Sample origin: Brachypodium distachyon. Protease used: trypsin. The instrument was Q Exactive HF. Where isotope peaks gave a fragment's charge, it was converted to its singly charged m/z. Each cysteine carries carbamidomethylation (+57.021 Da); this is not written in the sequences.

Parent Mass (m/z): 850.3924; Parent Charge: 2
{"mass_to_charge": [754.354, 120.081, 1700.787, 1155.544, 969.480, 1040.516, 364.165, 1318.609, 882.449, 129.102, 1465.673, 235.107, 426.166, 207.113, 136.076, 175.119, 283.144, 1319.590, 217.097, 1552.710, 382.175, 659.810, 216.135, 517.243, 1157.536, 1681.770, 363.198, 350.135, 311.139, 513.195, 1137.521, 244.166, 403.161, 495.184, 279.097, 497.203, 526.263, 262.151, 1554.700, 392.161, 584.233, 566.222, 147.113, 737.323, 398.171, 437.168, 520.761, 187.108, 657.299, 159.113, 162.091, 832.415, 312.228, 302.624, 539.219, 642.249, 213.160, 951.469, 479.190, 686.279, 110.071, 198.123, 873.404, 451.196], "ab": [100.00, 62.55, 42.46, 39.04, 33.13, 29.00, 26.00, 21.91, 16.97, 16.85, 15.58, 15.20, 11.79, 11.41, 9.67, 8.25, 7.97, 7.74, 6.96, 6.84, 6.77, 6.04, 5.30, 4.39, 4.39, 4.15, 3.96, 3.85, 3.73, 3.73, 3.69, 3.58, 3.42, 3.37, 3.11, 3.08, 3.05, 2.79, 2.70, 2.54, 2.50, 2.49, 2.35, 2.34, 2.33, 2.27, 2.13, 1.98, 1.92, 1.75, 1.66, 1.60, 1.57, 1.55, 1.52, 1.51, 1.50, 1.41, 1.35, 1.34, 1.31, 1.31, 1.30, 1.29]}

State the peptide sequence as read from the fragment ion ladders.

In neutral form, the 2+ precursor at m/z 850.3924 has a mass of 1698.770 Da.

y series read C-terminus first; origin at water plus a proton (19.018):
y1 175.119: +156.101 = R
y2 262.151: +87.032 = S
y3 363.198: +101.047 = T
y4 526.263: +163.065 = Y
y5 657.299: +131.036 = M
y6 754.354: +97.055 = P
y7 882.449: +128.095 = K
y8 969.480: +87.031 = S
y9 1040.516: +71.036 = A
y10 1155.544: +115.028 = D
y11 1318.609: +163.065 = Y
y12 1465.673: +147.064 = F
y13 1552.710: +87.037 = S
MH+ - last y ion: 147.07 = F

Here is the b series, read from the N-terminus and starting from a proton (1.007):
b2 235.107: +234.100 = a gap that fits A + Y, or F + S, or H + P (order open)
b3 382.175: +147.068 = F

We match the spectrum to FSFYDASKPMYTSR, calculated mass 1698.771 Da.

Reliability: almost certain, 99%
Fragment assignments: 120.081: imm. F, 136.076: imm. Y, 175.119: y1, 198.123: SK-H2O internal, 207.113: a2, 216.135: SK internal, 217.097: b2-H2O, 235.107: b2, 262.151: y2, 279.097: YD internal, 283.144: FY-CO internal, 311.139: FY internal, 350.135: YDA internal, 363.198: y3, 364.165: b3-H2O, 382.175: b3, 392.161: PMY internal, 398.171: SFY internal, 426.166: FYD internal, 437.168: YDAS internal, 497.203: FYDA internal, 513.195: SFYD internal, 520.761: y9 2+, 526.263: y4, 642.249: b5-H2O, 657.299: y5, 659.810: y11 2+, 737.323: y6-NH3, 754.354: y6, 882.449: y7, 951.469: y8-H2O, 969.480: y8, 1040.516: y9, 1155.544: y10, 1318.609: y11, 1465.673: y12, 1552.710: y13